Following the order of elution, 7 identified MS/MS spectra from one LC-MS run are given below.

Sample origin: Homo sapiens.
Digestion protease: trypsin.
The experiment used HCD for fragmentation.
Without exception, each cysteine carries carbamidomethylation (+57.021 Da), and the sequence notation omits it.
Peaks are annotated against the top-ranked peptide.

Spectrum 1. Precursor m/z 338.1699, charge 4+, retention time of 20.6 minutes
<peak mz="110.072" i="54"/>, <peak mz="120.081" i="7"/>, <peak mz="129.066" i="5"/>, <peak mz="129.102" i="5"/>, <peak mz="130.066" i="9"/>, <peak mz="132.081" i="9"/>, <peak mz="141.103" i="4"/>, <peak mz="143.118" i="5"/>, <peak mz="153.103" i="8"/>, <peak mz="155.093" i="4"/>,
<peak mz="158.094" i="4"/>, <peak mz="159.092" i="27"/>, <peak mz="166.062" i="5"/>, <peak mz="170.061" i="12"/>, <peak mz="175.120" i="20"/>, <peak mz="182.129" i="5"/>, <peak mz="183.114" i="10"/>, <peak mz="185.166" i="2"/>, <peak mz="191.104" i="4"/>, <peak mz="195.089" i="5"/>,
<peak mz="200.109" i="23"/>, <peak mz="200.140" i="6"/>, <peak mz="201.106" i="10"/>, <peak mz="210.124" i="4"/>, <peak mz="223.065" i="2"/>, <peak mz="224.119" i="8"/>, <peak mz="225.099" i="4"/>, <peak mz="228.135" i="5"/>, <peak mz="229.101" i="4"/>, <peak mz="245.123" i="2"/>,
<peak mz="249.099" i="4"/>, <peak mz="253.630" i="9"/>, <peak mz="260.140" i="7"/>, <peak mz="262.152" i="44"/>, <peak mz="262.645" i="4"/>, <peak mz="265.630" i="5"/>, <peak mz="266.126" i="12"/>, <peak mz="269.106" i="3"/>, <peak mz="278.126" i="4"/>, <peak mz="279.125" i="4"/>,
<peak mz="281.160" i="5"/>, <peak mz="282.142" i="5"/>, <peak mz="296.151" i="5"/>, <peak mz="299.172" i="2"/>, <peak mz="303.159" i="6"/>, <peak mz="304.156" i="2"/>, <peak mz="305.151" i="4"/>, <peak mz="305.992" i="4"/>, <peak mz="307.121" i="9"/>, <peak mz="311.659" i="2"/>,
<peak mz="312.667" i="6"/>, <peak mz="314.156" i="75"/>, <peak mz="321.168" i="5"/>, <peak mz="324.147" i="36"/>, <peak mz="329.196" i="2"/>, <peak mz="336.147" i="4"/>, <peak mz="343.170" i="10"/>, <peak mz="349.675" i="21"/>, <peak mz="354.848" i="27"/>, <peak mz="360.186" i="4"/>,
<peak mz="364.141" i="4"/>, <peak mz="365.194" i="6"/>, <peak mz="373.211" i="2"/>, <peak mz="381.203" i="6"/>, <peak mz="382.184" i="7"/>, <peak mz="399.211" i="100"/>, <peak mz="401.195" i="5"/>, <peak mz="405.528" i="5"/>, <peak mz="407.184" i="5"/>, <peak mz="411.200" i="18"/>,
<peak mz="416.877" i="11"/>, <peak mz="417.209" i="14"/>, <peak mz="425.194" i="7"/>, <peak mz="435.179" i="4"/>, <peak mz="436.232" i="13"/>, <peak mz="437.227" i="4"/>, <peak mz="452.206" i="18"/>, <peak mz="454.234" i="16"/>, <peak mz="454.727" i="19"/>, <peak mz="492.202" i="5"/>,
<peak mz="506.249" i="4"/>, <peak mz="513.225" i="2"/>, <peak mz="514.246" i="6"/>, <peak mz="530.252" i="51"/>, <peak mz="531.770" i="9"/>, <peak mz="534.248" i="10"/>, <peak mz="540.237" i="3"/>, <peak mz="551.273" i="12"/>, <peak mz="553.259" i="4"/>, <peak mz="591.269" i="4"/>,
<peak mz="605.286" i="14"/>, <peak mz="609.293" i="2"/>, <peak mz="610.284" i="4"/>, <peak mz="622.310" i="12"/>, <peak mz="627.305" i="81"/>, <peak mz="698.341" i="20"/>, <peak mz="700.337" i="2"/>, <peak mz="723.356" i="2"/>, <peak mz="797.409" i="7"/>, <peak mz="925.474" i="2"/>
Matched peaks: 175.120 y1, 262.152 y2, 399.211 y3, 200.109 y3^2+, 530.252 y4, 265.630 y4^2+, 627.305 y5, 314.156 y5^2+, 698.341 y6, 349.675 y6^2+, 797.409 y7, 925.474 y8, 531.770 y9^2+, 354.848 y9^3+, 416.877 y10^3+, 425.194 b3, 553.259 b4, 723.356 b6, 158.094 y1-NH3, 245.123 y2-NH3, 381.203 y3-H2O, 382.184 y3-NH3, 191.104 y3-H2O^2+, 513.225 y4-NH3, 609.293 y5-H2O, 610.284 y5-NH3, 305.151 y5-H2O^2+, 454.234 y8-H2O^2+, 454.727 y8-NH3^2+, 407.184 b3-H2O, 260.140 a2, 200.140 int. QV-CO, 201.106 int. PM-CO, 225.099 int. HS, 228.135 int. QV, 229.101 int. PM, 266.126 int. HQ, 269.106 int. MH, 296.151 int. WH-CO, 299.172 int. QVA, 324.147 int. WH, 365.194 int. HQV, 436.232 int. HQVA, 452.206 int. WHQ, 551.273 int. WHQV, 110.072 Imm-H, 159.092 Imm-W, 417.209 y10^3+ isotope
Leading candidate: TWHQVAPMHSR - 99%
Precursor mass error: +3.4 ppm
Backbone bonds with an ion: 10 of 10
Protein's organism: Homo sapiens

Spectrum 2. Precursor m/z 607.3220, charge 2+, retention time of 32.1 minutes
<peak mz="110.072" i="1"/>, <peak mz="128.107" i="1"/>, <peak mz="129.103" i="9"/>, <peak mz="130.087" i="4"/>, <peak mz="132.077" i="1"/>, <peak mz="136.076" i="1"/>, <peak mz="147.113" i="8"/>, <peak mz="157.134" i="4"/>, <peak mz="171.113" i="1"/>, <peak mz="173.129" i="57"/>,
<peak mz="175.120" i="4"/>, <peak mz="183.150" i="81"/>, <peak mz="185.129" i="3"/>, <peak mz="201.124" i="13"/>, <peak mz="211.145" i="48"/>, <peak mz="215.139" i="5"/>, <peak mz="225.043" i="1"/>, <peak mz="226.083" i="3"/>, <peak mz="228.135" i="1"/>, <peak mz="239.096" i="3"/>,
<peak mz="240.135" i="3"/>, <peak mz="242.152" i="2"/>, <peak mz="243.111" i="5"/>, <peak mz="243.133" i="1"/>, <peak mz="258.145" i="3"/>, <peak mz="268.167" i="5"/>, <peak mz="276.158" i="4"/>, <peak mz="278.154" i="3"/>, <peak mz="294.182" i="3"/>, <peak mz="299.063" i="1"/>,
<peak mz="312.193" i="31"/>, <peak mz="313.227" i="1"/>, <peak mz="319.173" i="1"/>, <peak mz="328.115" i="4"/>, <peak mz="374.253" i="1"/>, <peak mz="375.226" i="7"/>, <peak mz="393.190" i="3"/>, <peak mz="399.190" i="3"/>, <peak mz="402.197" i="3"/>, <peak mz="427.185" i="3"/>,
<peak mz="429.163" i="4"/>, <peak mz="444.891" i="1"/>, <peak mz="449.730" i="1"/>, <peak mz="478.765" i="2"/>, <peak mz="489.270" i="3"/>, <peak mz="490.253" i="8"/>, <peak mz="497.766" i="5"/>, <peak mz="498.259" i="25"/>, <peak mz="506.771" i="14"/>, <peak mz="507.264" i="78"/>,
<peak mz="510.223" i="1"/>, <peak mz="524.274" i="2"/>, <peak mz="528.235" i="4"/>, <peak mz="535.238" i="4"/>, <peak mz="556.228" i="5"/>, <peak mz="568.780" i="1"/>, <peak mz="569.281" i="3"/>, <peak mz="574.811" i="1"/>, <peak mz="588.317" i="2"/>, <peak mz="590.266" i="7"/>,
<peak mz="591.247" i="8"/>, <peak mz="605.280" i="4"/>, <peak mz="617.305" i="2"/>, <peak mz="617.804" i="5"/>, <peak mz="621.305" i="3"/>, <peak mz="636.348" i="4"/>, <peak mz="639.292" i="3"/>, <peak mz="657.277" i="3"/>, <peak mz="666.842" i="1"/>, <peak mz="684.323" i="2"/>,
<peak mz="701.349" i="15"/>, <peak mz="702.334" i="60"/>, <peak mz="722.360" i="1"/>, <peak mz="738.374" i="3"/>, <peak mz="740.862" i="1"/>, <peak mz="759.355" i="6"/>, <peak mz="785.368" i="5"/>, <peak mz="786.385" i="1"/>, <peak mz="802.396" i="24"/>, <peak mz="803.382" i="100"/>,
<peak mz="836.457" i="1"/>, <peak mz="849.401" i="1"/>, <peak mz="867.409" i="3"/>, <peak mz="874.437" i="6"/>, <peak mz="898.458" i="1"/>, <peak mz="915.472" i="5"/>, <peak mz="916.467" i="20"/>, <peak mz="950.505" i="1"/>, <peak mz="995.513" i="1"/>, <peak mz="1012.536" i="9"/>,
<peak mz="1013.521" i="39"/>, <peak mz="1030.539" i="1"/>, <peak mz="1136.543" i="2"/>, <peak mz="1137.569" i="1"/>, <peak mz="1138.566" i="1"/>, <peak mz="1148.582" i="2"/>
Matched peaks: 147.113 y1, 276.158 y2, 375.226 y3, 490.253 y4, 605.280 y5, 702.334 y6, 803.382 y7, 402.197 y7^2+, 916.467 y8, 1013.521 y9, 507.264 y9^2+, 201.124 b2, 129.103 y1-H2O, 130.087 y1-NH3, 258.145 y2-H2O, 684.323 y6-H2O, 785.368 y7-H2O, 393.190 y7-H2O^2+, 898.458 y8-H2O, 449.730 y8-H2O^2+, 995.513 y9-H2O, 498.259 y9-H2O^2+, 173.129 a2, 183.150 int. PI-CO, 211.145 int. PI, 215.139 int. IT, 294.182 int. PIT-H2O, 312.193 int. PIT, 328.115 int. PDN[Deamidated], 427.185 int. PDN[Deamidated]V, 429.163 int. TPDN[Deamidated], 524.274 int. PITPD, 556.228 int. PDN[Deamidated]VE
Leading candidate: TVPITPDN[Deamidated]VEK - 99%
Precursor mass error: +4.7 ppm
Backbone bonds with an ion: 9 of 10
Protein's organism: Homo sapiens

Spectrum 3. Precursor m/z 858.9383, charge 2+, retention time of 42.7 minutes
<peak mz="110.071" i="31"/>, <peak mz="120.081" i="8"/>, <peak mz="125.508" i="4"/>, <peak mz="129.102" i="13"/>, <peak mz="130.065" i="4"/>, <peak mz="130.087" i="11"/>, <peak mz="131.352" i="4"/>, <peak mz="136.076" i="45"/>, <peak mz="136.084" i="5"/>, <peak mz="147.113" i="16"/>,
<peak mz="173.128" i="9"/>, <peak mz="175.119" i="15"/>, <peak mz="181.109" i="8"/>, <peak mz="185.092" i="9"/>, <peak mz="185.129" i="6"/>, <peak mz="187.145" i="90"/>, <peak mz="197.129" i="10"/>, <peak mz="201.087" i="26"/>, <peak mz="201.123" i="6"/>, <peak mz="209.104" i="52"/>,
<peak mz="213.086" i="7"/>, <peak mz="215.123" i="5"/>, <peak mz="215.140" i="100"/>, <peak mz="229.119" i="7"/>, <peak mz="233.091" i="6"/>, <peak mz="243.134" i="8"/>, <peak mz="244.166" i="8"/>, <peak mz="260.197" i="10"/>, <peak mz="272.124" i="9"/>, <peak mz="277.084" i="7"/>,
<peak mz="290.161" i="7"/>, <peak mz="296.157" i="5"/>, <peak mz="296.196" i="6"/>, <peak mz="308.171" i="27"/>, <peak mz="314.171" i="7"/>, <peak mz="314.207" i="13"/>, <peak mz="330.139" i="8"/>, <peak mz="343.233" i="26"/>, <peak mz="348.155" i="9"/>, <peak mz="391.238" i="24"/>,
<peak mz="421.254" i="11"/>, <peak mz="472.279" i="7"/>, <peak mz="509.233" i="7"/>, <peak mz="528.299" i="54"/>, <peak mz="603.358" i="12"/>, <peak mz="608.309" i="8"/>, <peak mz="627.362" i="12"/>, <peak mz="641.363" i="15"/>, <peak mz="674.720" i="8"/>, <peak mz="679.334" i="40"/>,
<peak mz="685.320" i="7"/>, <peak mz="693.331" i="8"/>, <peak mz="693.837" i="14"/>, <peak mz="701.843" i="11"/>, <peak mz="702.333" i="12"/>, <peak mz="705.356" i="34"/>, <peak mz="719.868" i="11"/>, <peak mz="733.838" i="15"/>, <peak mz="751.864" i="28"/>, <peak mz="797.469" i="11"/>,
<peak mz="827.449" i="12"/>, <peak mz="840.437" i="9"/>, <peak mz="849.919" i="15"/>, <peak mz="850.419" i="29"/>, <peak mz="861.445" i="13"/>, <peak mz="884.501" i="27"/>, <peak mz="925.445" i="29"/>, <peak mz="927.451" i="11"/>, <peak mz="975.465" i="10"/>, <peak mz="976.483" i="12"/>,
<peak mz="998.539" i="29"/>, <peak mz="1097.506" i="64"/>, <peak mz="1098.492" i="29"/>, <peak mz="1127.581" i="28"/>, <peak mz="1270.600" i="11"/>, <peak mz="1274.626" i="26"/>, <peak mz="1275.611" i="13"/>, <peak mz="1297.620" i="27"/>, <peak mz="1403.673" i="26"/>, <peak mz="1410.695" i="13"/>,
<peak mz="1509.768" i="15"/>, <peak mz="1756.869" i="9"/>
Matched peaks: 147.113 y1, 260.197 y2, 391.238 y3, 528.299 y4, 627.362 y5, 797.469 y7, 884.501 y8, 998.539 y9, 1127.581 y10, 1274.626 y11, 1403.673 y12, 702.333 y12^2+, 751.864 y13^2+, 215.140 b2, 314.207 b3, 129.102 y1-H2O, 130.087 y1-NH3, 693.331 y12-H2O^2+, 693.837 y12-NH3^2+, 719.868 y13-CH4SO^2+, 197.129 b2-H2O, 296.196 b3-H2O, 187.145 a2, 849.919 precursor-H2O^2+, 850.419 precursor-NH3^2+, 201.123 int. VE-CO, 229.119 int. VE, 277.084 int. EM[Oxidation], 110.071 Imm-H
Leading candidate: TIVEM[Oxidation]ENSGLVHMLK - 99%
Precursor mass error: +2.0 ppm
Backbone bonds with an ion: 12 of 14
Protein's organism: Homo sapiens

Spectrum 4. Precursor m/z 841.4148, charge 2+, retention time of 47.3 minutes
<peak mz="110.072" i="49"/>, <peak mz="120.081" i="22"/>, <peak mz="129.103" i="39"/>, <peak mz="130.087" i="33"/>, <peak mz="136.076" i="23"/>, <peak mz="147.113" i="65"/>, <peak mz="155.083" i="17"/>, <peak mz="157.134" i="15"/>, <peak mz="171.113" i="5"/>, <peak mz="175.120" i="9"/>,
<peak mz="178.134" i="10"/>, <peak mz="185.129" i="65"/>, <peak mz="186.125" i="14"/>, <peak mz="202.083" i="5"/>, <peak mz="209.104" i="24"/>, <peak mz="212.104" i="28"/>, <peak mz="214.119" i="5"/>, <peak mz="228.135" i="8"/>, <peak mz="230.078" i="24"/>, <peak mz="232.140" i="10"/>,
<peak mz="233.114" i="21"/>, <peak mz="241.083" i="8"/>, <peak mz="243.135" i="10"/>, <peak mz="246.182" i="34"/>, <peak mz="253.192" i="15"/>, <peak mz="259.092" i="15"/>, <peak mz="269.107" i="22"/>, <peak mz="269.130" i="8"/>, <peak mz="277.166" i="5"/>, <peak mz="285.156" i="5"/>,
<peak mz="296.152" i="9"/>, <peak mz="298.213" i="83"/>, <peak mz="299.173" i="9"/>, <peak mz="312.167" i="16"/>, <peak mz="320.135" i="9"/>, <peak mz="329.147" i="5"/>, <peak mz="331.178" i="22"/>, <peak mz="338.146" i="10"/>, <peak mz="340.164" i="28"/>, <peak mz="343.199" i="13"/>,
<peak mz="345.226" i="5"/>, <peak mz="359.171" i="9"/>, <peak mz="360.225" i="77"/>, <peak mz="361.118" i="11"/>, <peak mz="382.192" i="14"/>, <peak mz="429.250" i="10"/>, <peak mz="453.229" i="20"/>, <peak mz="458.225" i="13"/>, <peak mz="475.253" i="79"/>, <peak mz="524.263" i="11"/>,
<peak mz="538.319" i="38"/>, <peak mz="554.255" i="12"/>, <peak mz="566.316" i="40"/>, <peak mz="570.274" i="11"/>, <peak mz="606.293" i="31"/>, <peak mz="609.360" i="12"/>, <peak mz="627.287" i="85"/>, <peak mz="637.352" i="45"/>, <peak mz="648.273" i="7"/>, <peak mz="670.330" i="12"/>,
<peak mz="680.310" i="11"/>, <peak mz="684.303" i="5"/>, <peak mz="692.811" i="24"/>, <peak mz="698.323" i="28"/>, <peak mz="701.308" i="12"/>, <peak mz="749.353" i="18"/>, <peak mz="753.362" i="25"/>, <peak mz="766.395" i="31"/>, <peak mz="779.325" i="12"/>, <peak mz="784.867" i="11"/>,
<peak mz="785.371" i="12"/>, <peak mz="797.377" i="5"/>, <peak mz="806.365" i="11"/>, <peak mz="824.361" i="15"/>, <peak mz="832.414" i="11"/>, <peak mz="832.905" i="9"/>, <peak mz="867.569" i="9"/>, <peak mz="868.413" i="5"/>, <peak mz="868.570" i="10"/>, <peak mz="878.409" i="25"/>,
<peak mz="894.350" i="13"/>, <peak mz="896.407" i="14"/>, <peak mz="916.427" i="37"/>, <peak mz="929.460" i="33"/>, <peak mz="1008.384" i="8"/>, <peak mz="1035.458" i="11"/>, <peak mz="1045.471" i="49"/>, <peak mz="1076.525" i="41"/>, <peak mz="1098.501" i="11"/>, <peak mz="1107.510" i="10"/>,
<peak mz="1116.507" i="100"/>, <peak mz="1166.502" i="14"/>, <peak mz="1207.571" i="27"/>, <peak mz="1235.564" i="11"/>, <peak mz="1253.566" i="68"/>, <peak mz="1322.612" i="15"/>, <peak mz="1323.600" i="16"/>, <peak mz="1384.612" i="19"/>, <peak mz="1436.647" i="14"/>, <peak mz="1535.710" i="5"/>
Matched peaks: 147.113 y1, 246.182 y2, 360.225 y3, 475.253 y4, 606.293 y5, 753.362 y6, 916.427 y7, 1045.471 y8, 1116.507 y9, 1253.566 y10, 627.287 y10^2+, 1384.612 y11, 692.811 y11^2+, 749.353 y12^2+, 784.867 y13^2+, 185.129 b2, 298.213 b3, 429.250 b4, 566.316 b5, 637.352 b6, 766.395 b7, 929.460 b8, 1076.525 b9, 1207.571 b10, 1436.647 b12, 1535.710 b13, 129.103 y1-H2O, 130.087 y1-NH3, 343.199 y3-NH3, 458.225 y4-NH3, 1098.501 y9-H2O, 1235.564 y10-H2O, 157.134 a2, 538.319 a5, 609.360 a6, 832.905 precursor-NH3^2+, 186.125 int. NV-CO, 202.083 int. N[Deamidated]N-CO, 209.104 int. HA, 214.119 int. NV, 230.078 int. N[Deamidated]N, 269.107 int. MH, 320.135 int. HAE-H2O, 329.147 int. N[Deamidated]NV, 338.146 int. HAE, 361.118 int. MN[Deamidated]N, 382.192 int. LMH, 453.229 int. ALMH, 110.072 Imm-H, 120.081 Imm-F, 136.076 Imm-Y, 785.371 y13^2+ isotope
Leading candidate: LALMHAEYFMN[Deamidated]NVK - 99%
Precursor mass error: +8.7 ppm
Backbone bonds with an ion: 13 of 13
Protein's organism: Homo sapiens

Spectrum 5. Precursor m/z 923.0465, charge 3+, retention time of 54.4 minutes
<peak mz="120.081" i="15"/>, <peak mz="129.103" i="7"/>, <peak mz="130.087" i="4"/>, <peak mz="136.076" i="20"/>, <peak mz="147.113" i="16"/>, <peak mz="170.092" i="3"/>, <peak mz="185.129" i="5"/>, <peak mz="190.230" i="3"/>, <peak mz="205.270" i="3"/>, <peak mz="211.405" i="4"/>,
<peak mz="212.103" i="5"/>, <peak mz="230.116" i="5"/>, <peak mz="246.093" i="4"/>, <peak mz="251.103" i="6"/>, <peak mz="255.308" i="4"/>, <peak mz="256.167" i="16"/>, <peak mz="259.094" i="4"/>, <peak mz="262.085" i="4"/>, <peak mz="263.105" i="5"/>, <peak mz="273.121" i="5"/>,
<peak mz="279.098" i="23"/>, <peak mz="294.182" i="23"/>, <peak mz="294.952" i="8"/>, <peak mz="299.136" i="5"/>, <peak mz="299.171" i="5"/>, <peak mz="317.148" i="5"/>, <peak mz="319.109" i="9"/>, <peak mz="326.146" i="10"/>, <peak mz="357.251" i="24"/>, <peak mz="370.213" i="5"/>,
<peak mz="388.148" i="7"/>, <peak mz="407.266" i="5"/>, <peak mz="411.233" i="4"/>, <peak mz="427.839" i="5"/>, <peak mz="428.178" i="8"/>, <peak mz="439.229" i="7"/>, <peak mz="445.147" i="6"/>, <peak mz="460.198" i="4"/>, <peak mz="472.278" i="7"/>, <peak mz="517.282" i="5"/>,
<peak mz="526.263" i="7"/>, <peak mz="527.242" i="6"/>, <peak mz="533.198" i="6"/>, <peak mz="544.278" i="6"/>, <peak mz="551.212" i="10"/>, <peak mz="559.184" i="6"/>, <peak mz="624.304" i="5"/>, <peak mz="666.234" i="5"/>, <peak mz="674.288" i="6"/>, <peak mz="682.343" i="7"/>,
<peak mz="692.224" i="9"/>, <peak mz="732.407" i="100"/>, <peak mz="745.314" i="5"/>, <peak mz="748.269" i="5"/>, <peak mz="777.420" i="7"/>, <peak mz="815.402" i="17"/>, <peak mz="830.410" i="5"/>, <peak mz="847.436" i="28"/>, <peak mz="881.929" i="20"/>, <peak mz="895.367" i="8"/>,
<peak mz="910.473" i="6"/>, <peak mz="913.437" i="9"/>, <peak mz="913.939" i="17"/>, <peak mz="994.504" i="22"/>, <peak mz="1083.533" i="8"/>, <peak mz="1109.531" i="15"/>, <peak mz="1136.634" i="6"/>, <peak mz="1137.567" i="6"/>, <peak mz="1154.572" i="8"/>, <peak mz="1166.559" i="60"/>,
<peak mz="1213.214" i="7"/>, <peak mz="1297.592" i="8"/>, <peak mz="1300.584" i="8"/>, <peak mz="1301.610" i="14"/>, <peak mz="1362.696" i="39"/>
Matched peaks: 147.113 y1, 294.182 y2, 407.266 y3, 732.407 y6, 847.436 y7, 994.504 y8, 1109.531 y9, 1166.559 y10, 1297.592 y11, 279.098 b2, 551.212 b5, 666.234 b6, 129.103 y1-H2O, 130.087 y1-NH3, 830.410 y7-NH3, 533.198 b5-H2O, 251.103 a2, 212.103 int. PN, 246.093 int. NM, 259.094 int. EE, 262.085 int. M[Oxidation]N, 263.105 int. DF, 273.121 int. SGQ, 319.109 int. GM[Oxidation]N, 326.146 int. PNN, 388.148 int. DSGQ, 439.229 int. PNNI, 120.081 Imm-F, 136.076 Imm-Y
Leading candidate: YDSGQDLDEEGM[Oxidation]NMGDFDPNNIFK - 95%
Precursor mass error: +4.2 ppm
Backbone bonds with an ion: 12 of 23
Protein's organism: Homo sapiens

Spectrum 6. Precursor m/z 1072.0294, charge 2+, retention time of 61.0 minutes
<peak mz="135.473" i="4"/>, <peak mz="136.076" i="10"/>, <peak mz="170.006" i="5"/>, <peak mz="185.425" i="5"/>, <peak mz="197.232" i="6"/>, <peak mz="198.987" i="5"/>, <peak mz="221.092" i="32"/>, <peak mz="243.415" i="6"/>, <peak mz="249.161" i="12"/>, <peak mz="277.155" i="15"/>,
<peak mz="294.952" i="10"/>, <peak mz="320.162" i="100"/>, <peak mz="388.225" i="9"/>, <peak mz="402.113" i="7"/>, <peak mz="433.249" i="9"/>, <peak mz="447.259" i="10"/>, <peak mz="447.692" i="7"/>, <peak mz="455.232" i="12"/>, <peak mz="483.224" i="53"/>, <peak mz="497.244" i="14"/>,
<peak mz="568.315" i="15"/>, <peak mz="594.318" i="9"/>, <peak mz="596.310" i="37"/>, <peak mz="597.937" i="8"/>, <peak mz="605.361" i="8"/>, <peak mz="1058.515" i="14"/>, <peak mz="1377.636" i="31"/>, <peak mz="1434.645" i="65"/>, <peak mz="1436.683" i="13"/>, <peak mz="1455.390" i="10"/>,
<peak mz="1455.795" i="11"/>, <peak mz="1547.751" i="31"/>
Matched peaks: 447.259 y4, 594.318 y5, 1058.515 y9, 1377.636 y12, 1434.645 y13, 1547.751 y14, 221.092 b2, 320.162 b3, 483.224 b4, 596.310 b5, 455.232 a4, 568.315 a5, 249.161 int. YI-CO, 277.155 int. YI, 136.076 Imm-Y
Leading candidate: GYVYIIGGFDSVDYFNSVK - 99%
Precursor mass error: +6.2 ppm
Backbone bonds with an ion: 9 of 18
Protein's organism: Homo sapiens

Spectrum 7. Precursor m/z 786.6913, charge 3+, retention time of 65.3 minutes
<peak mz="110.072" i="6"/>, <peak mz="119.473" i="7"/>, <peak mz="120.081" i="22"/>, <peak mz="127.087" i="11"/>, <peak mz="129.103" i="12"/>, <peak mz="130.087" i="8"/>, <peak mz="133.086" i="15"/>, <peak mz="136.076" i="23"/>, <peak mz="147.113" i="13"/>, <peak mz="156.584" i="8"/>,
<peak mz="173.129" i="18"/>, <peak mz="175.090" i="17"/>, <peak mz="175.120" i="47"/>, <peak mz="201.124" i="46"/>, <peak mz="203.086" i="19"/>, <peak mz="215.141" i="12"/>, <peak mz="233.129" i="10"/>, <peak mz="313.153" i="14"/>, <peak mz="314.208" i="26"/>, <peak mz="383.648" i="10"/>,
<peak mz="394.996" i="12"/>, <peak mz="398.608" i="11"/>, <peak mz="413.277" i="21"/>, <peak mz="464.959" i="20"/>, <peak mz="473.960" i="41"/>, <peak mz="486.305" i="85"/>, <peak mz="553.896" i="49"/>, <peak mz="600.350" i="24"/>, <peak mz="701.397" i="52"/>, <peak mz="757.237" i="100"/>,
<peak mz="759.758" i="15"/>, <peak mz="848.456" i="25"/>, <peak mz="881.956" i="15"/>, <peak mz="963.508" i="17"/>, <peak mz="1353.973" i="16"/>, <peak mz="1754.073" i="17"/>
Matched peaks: 175.120 y1, 486.305 y4, 600.350 y5, 701.397 y6, 203.086 b2, 175.090 a2, 313.153 int. TNP, 120.081 Imm-F, 136.076 Imm-Y
Leading candidate: AMYDLNMNGPSNSDFTNPLTR - 90%
Precursor mass error: +4.4 ppm
Backbone bonds with an ion: 5 of 20
Protein's organism: Homo sapiens